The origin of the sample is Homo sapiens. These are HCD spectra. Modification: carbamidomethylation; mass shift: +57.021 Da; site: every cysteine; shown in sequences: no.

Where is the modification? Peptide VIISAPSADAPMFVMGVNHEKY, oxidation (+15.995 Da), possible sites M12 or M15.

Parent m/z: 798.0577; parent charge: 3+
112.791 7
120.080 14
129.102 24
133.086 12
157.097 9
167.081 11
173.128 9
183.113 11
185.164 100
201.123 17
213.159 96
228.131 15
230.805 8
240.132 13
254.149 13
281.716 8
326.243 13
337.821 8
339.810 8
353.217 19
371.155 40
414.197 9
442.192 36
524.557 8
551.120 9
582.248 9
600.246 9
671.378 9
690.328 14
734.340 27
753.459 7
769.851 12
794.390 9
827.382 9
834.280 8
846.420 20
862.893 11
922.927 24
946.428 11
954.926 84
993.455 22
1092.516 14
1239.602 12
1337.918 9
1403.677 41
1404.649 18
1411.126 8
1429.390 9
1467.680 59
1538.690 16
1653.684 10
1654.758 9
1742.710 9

Fits M15, not M12: y8 at 993.455, y9 at 1092.516 and y10 at 1239.602. The modification lies on M15, hence VIISAPSADAPMFVM(+15.99)GVNHEKY.

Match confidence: 99%
Assignments: 690.328 y5, 846.420 y7, 993.455 y8, 1092.516 y9, 1239.602 y10, 1467.680 y12, 734.340 y12²⁺, 1538.690 y13, 769.851 y13²⁺, 827.382 y14²⁺, 862.893 y15²⁺, 954.926 y17²⁺, 213.159 b2, 326.243 b3, 1403.677 y12-CH4SO, 946.428 y17-NH3²⁺, 185.164 a2, 129.102 int. GV-CO, 157.097 int. GV, 173.128 int. IS-CO, 183.113 int. IS-H2O, 201.123 int. IS, 371.155 int. PSAD, 442.192 int. PSADA, 120.080 F immonium